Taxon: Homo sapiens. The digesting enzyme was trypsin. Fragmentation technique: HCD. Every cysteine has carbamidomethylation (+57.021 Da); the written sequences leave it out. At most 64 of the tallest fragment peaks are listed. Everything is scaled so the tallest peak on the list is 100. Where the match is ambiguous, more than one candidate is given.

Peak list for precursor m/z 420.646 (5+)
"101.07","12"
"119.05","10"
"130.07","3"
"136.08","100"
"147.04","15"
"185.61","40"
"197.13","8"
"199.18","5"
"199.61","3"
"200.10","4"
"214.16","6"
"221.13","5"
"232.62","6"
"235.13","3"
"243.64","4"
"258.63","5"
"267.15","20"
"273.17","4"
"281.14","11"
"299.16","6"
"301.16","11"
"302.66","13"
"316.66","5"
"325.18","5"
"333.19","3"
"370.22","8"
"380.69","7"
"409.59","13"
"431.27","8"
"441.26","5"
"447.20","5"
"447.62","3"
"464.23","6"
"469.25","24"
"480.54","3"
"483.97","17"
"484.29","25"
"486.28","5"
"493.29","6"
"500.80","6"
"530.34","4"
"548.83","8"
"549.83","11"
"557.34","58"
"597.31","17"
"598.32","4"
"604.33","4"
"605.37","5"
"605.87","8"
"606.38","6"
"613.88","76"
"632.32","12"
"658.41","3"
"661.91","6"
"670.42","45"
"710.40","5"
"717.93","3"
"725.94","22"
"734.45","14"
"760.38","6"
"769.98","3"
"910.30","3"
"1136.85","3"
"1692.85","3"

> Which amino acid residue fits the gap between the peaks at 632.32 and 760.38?
It works out to 128.06, which fits glutamine (Q) (residue mass 128.06).

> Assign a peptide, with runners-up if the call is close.
1. YGRSPAQILLRWQVQRK | high, 99%

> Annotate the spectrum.
- 136.08: immonium Y
- 613.88: y9++
- 557.34: y8++
- 670.42: y10++
- 725.94: y11-NH3++
- 734.45: y11++
- 409.59: y9+++
- 632.32: b6+
- 101.07: immonium Q
- 281.14: b5++
- 301.16: int(GRS)
- 605.87: y9-NH3++ iso1
- 431.27: y3+
- 548.83: y8-NH3++
- 380.69: b7++
- 500.80: y7++
- 464.23: b4+
- 232.62: b4++
- 760.38: b7+
- 661.91: y10-NH3++
- 447.20: b4-NH3+
- 605.37: y9-NH3++
- 316.66: b6++
- 530.34: y4+
- 200.10: int(AQ)
- 769.98: y12++
- 658.41: y5+

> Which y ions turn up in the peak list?
y3, y4, y5, y7, y8, y9, y10, y11 and y12.